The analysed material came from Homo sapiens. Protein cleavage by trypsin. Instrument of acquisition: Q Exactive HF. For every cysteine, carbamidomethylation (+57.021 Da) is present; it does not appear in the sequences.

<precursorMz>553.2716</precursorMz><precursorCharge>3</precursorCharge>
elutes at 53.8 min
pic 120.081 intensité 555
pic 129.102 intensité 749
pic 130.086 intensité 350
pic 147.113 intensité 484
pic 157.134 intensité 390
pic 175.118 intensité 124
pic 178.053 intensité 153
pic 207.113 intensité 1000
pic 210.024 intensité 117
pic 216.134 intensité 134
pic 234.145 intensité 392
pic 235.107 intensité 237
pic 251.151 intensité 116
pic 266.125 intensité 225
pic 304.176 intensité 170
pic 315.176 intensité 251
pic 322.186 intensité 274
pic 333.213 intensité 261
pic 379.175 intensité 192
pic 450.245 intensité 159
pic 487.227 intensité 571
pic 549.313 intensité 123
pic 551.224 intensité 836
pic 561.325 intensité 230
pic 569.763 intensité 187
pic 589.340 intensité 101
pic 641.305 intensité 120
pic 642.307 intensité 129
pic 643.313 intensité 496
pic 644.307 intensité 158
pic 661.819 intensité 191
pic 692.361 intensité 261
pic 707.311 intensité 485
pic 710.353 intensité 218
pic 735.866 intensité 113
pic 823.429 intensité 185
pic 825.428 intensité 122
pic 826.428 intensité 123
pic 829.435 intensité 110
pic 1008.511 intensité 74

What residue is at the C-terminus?
Arginine, written R.

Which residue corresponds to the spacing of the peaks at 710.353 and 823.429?
The distance between the peaks is 113.076, which fits the residue mass of leucine or isoleucine (L/I), 113.084.

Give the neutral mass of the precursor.
It is 1656.793 Da, since (m/z − 1.00728) × 3 gives that value.

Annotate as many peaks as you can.
120.081 is Imm-F; 175.118 is y1; 207.113 is a2; 235.107 is b2; 315.176 is y3-CH4SO; 379.175 is y3; 487.227 is y5-CH4SO; 551.224 is y5; 643.313 is y7-CH4SO; 707.311 is y7; 710.353 is b6; 823.429 is b7; 1008.511 is b9

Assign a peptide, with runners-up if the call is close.
SFFKEALQGVGDM(+15.99)GR - 0.99

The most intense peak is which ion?
Assignment for m/z 207.113: a2, i.e. the first 2 residues (SF), charge 1+, minus CO.

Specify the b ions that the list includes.
b2, b6, b7 and b9.

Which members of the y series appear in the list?
y1, y3, y5 and y7.